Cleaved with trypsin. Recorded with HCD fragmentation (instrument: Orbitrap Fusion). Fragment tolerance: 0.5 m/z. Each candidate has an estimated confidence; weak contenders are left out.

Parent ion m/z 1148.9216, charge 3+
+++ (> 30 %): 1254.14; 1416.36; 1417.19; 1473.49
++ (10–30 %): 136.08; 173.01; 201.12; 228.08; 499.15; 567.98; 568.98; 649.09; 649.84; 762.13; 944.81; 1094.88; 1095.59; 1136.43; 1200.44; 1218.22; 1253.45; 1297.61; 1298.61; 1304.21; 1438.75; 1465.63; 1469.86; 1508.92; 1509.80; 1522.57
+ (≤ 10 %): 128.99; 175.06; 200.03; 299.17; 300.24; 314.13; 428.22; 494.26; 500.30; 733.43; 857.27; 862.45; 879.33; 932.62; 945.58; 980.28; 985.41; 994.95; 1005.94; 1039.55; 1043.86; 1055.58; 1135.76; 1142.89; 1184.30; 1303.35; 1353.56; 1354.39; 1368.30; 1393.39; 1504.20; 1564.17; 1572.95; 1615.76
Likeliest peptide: SLVQANPEVAMDSIVHMTQHISPTQRAEVVR picked at isotope +1
Conf.: more likely than not
Lower-ranked matches: SLVQAN(+0.98)PEVAMDSIVHMTQHISPTQRAEVVR (less likely)
Protein: Acetyl-CoA carboxylase 1 (Acaca, Q5SWU9)
Species: Mus musculus
Observed mass: 3443.743 Da (M+1 peak)
Fragment ions (top candidate):
m/z 175.06: y1
m/z 1055.58: y9
m/z 994.95: y17 2+
m/z 1218.22: y21 2+
m/z 1253.45: y22 2+
m/z 1303.35: y23 2+
m/z 1416.36: y25 2+
m/z 944.81: y25 3+
m/z 1473.49: y26 2+
m/z 1508.92: y27 2+
m/z 1572.95: y28 2+
m/z 201.12: b2
m/z 428.22: b4
m/z 499.15: b5
m/z 1438.75: b14-NH3
m/z 173.01: a2
m/z 857.27: y7 or b24-H2O 3+
m/z 1094.88: b20 2+ or y19 2+